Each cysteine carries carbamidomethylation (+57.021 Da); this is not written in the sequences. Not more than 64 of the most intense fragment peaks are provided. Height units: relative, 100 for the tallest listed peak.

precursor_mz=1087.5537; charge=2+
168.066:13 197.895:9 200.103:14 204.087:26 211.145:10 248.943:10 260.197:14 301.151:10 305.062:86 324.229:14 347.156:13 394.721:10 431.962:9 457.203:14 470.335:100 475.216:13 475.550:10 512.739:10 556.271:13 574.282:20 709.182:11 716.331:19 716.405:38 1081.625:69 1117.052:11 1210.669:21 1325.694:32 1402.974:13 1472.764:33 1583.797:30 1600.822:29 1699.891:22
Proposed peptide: SSTAQVQFDEPEATGGVPILK
How sure: 90%
PTMs: none; Molecular formula: C95H152N24O34; Precursor error: +1.2 ppm; Explained intensity: 63%; Backbone bonds with an ion: 9 of 20; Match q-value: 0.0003; From protein: Neural cell adhesion molecule 1 (Ncam1, P13595); Species: Mus musculus; Neutral mass: 2173.093 Da; Residues whose order the peaks leave open: S1-A4, P11-V17, P18-I19, L20-K21
Labelled peaks:
260.197  y2
470.335  y4
1081.625  y11
1210.669  y12
1325.694  y13
1472.764  y14
1600.822  y15
1699.891  y16
347.156  b4
475.216  b5
574.282  b6
1583.797  y15-NH3
457.203  b5-H2O
556.271  b6-H2O
200.103  int(AQ)
211.145  int(PI)
301.151  int(TAQ)
324.229  int(PIL)

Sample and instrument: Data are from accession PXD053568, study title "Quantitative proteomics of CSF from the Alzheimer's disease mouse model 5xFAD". The sample was prepared from Mus musculus. The study tests how amyloid pathology in the 5xFAD Alzheimer's disease mouse model changes the cerebrospinal fluid proteome, using an improved CSF collection method. CSF from 7-month-old 5xFAD mice and wild-type littermates (n = 5 each) was analysed by label-free LC-MS/MS with both data-dependent and data-independent acquisition. Experimental condition: material: cerebrospinal fluid. Proteins were digested with trypsin. These are HCD spectra acquired on Q Exactive HF.